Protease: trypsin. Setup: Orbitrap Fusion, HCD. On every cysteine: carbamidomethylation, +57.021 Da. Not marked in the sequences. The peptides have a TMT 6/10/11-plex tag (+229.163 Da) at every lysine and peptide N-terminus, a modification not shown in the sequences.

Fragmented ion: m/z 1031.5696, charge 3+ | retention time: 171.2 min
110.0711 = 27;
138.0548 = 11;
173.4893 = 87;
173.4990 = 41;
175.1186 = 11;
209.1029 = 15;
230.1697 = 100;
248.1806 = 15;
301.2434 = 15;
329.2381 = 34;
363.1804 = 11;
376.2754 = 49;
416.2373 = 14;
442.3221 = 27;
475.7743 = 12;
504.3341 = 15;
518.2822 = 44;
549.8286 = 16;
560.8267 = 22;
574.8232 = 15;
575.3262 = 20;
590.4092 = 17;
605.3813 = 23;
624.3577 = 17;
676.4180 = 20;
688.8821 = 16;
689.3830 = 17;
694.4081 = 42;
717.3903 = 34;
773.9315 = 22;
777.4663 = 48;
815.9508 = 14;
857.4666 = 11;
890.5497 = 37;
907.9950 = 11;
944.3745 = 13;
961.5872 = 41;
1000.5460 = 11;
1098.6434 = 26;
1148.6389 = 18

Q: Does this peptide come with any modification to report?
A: Yes: oxidation on M13.

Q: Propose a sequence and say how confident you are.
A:
1. VIHDHFGIVEGLM(+15.99)TTVHAITATQK, 99%

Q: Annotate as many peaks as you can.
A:
mz,ion
376.2754,y1 +K
504.3341,y2 +Q
605.3813,y3 +T
676.4180,y4 +A
777.4663,y5 +T
890.5497,y6 +I
961.5872,y7 +A
1098.6434,y8 +H
549.8286,y8^2
329.2381,b1 +V
442.3221,b2 +I
694.4081,b4 +HD
416.2373,b5^2 +H
518.2822,b7^2 +FG
1148.6389,b8 +I
574.8232,b8^2
624.3577,b9^2 +V
688.8821,b10^2 +E
717.3903,b11^2 +G
773.9315,b12^2 +L
301.2434,a1
209.1029,internal HA
110.0711,Imm-H
230.1697,intact tag
575.3262,b8^2 13C
689.3830,b10^2 13C

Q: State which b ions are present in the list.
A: b1, b2, b4, b5, b7, b8, b9, b10, b11 and b12.